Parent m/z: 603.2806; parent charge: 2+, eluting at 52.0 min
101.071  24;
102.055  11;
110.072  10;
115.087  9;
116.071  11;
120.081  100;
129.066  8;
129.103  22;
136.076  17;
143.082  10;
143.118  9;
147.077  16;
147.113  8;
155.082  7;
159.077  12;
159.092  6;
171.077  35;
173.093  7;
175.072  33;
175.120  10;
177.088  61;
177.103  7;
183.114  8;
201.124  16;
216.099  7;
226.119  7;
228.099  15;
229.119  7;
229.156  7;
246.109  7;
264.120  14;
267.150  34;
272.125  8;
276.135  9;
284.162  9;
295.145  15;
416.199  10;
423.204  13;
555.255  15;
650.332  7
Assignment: FFQSFGDLSSA (60%)
Measured neutral mass: 1204.547 Da
Marked peaks: 101.071 Q immonium; 120.081 F immonium; 159.077 y_2-H2O; 177.088 y_2; 246.109 y_3-H2O; 264.120 y_3; 267.150 a_2; 295.145 b_2; 423.204 b_3

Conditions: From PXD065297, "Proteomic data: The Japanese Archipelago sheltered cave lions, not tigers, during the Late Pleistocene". Large felid subfossils from the Japanese Archipelago, long assumed to be tigers, were examined by ancient DNA, palaeoproteomics and radiocarbon dating to resolve their identity. Palaeoproteomics checked ancient bone peptides for lion- or tiger-diagnostic variants, using reference proteomes generated from bones of a modern museum lion and tiger; these runs are the modern reference specimens. Conditions of this sample: organism: Panthera tigris; material: bone; setting: modern museum specimen; extract: ammonium bicarbonate extraction, trypsin digestion. Proteolysis: trypsin. Instrument: Orbitrap Exploris 480; fragmentation: HCD.